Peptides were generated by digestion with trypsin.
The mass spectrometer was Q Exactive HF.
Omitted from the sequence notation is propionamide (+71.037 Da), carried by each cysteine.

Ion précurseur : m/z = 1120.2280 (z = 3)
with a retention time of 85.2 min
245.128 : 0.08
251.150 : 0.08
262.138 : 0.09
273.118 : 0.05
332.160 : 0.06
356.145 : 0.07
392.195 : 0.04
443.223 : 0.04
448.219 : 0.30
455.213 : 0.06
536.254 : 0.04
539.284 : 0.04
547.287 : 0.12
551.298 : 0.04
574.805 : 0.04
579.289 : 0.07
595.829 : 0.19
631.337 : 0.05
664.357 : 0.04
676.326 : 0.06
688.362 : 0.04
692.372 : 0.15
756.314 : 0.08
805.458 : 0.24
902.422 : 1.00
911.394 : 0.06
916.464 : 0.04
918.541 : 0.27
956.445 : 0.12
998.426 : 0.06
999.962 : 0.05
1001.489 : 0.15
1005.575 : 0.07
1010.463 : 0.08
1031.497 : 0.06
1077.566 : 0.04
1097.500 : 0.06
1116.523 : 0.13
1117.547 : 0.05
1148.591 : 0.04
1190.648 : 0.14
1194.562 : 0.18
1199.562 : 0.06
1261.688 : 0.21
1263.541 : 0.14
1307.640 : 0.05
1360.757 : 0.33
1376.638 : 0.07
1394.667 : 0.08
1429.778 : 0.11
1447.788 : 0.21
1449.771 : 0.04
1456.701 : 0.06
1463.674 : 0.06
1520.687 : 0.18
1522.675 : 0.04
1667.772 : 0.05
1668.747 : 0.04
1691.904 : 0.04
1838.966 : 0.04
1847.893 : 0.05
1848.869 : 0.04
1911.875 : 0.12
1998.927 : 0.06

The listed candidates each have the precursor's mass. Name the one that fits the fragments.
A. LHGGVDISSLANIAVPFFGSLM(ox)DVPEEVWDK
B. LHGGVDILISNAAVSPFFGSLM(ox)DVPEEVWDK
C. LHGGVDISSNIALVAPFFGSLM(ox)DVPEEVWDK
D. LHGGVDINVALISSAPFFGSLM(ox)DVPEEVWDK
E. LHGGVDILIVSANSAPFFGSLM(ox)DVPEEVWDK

Option B. b and y ions matched: 20 for A, 30 for B, 20 for C, 20 for D and 22 for E.

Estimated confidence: high, 99%
Assignments:
902.422 → y7
1360.757 → b14
448.219 → y3
918.541 → b9
805.458 → b8
1447.788 → b15
1261.688 → b13
595.829 → b12++
1520.687 → y13
1001.489 → y8
692.372 → b7
1263.541 → y10
1190.648 → b12
1116.523 → y9
956.445 → y16++
1911.875 → y16
547.287 → y4
1429.778 → b15-H2O
262.138 → y2
245.128 → PF internal
756.314 → PEEVWD internal
251.150 → b2
579.289 → b6
1376.638 → y11
1005.575 → b10
356.145 → PEE internal
1463.674 → y12
1199.562 → y10-CH4SO
455.213 → VPEE internal
1456.701 → y13-CH4SO
1998.927 → y17
332.160 → SPF internal
676.326 → y5
631.337 → b13++
999.962 → y17++
1847.893 → y16-CH4SO
273.118 → SNA internal
1667.772 → y14
1691.904 → b17
392.195 → PFF internal
551.298 → b11-H2O++
1838.966 → b18